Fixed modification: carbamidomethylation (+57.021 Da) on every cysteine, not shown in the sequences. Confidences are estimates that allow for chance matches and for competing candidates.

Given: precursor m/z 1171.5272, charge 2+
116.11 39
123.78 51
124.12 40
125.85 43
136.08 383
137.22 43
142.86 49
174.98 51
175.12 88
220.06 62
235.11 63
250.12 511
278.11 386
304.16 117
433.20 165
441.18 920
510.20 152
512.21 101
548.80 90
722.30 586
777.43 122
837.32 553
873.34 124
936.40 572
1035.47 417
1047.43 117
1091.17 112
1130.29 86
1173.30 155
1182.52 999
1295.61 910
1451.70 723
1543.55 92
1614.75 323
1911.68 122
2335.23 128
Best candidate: NYYAESYGVIFVVDSSDEER (prob. 0.99)
Elemental formula: C104H148N24O38 | Calculated mass: 2341.0386 Da | Intensity explained: 85% | Species: Homo sapiens | Observed mass: 2341.040 Da | Order not shown by the fragments: N1-Y2, E5-S6, G8-V9, S15-D17
What each peak is: 1182.52 -> y10, 441.18 -> b3, 1295.61 -> y11, 1451.70 -> y13, 722.30 -> y6, 936.40 -> y8, 837.32 -> y7, 250.12 -> a2, 1035.47 -> y9, 278.11 -> b2, 136.08 -> Y immonium, 1614.75 -> y14, 433.20 -> y3, 873.34 -> b7-H2O, 1047.43 -> b9, 304.16 -> y2, 512.21 -> b4, 175.12 -> y1, 235.11 -> int YA

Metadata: The sample under study is from Homo sapiens. Cleaved with trypsin. Fragmentation = HCD.